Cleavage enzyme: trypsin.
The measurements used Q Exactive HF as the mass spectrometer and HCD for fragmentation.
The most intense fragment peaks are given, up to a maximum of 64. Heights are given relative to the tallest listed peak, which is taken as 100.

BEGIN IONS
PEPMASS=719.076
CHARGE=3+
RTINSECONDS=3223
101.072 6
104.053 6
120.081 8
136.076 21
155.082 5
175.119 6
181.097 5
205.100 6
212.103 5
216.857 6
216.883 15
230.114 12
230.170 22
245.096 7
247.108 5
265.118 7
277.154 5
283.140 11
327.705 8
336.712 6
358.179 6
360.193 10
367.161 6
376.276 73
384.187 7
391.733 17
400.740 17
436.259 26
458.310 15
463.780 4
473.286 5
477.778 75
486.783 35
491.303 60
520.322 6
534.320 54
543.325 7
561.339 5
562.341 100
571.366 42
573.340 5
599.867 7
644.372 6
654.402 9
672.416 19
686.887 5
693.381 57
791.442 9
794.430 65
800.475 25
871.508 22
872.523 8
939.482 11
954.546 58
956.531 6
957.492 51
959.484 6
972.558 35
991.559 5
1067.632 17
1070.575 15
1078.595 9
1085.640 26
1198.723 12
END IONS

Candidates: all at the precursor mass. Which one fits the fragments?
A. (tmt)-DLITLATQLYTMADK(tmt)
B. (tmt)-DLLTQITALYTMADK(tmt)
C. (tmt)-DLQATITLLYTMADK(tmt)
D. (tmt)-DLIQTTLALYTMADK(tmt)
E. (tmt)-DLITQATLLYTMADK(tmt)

The answer is E. Number of matched b and y ions: 11 for A, 12 for B, 11 for C, 11 for D and 14 for E.

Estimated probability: 0.99
Peaks accounted for: 101.07 = Imm-Q | 104.05 = Imm-M | 136.08 = Imm-Y | 212.10 = int. TQ-H2O | 230.11 = int. TQ | 230.17 = intact tag | 247.11 = int. YT-H2O | 265.12 = int. YT | 277.15 = int. LY | 376.28 = y1 | 491.30 = y2 | 562.34 = y3 | 571.37 = b3 | 654.40 = b4-H2O | 672.42 = b4 | 693.38 = y4 | 794.43 = y5 | 800.48 = b5 | 871.51 = b6 | 939.48 = y6-H2O | 954.55 = b7-H2O | 957.49 = y6 | 972.56 = b7 | 1067.63 = b8-H2O | 1070.58 = y7 | 1085.64 = b8 | 1198.72 = b9